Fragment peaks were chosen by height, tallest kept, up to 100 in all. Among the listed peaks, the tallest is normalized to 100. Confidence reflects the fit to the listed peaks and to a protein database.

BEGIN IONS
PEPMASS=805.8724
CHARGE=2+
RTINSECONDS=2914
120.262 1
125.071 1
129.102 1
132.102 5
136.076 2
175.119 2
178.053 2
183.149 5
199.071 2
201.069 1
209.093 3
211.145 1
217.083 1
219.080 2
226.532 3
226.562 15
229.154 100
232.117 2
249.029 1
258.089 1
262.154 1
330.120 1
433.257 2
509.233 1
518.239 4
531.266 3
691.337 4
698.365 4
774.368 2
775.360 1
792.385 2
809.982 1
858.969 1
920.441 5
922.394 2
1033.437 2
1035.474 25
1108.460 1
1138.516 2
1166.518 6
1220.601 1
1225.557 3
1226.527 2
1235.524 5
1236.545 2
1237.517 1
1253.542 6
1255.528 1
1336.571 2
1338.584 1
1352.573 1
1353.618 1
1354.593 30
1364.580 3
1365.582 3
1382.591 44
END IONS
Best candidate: IYREETQDMSEPI
Confidence: confident
Could also be: none
Mods: none; Elemental formula: C68H107N17O26S; Mass error: +0.5 ppm; Cleavages seen: 9 of 12; Protein: Dipeptidase, putative (Ferpe_1227, H9UCS2); Protein positions: 394-406; Species: Fervidobacterium pennivorans
Explained peaks: 132.102: y1 | 136.076: imm. Y | 199.071: internal-SE-H2O | 201.069: internal-MS-H2O | 211.145: y2-H2O | 217.083: internal-SE | 219.080: internal-MS | 229.154: y2 | 433.257: b3 | 509.233: b8-H2O²⁺ | 518.239: b8²⁺ | 691.337: b5 | 774.368: b6-H2O | 775.360: b6-NH3 | 792.385: b6 | 920.441: b7 | 1035.474: b8 | 1138.516: a9 | 1166.518: b9 | 1225.557: a10 | 1235.524: b10-H2O | 1253.542: b10 | 1354.593: a11 | 1364.580: b11-H2O | 1365.582: b11-NH3 | 1382.591: b11

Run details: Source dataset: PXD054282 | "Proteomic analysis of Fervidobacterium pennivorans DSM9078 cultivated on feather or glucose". Sample from Fervidobacterium pennivorans DSM 9078. Sample conditions: strain: DSM 9078; genome: CP003260. The digest was prepared with trypsin. Instrument used: Orbitrap Exploris 480.